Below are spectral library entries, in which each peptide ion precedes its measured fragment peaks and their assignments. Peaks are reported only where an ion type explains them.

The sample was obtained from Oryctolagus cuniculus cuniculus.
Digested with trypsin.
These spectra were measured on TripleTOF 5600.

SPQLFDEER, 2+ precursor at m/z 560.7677
• 120.0810 — 15 = F immonium,
• 157.0962 — 15 = a2,
• 175.1182 — 18 = y1,
• 185.0934 — 14 = b2,
• 226.1189 — 24 = int. PQ,
• 245.0784 — 11 = int. DE,
• 263.1036 — 13 = int. FD,
• 287.1383 — 8 = y2-NH3,
• 304.1613 — 46 = y2,
• 313.1485 — 11 = b3,
• 415.1936 — 11 = y3-H2O,
• 433.2036 — 54 = y3,
• 531.2100 — 8 = y4-NH3,
• 548.2286 — 41 = y4,
• 695.2982 — 99 = y5,
• 808.3786 — 100 = y6,
• 918.4261 — 16 = y7-H2O,
• 919.4160 — 54 = y7-NH3,
• 936.4407 — 65 = y7,
• 1033.4927 — 12 = y8
Probability correct: 99%

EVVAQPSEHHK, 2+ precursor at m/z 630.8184
• 201.1222 — 79 = a2,
• 229.1195 — 23 = b2,
• 284.1708 — 45 = y2,
• 310.1782 — 34 = b3-H2O,
• 328.1884 — 23 = b3,
• 381.2107 — 23 = b4-H2O,
• 399.2199 — 35 = b4,
• 716.3484 — 23 = y6-H2O,
• 734.3677 — 100 = y6,
• 915.4394 — 23 = y8-H2O,
• 933.4595 — 56 = y8,
• 1032.5056 — 24 = y9
Probability correct: 99%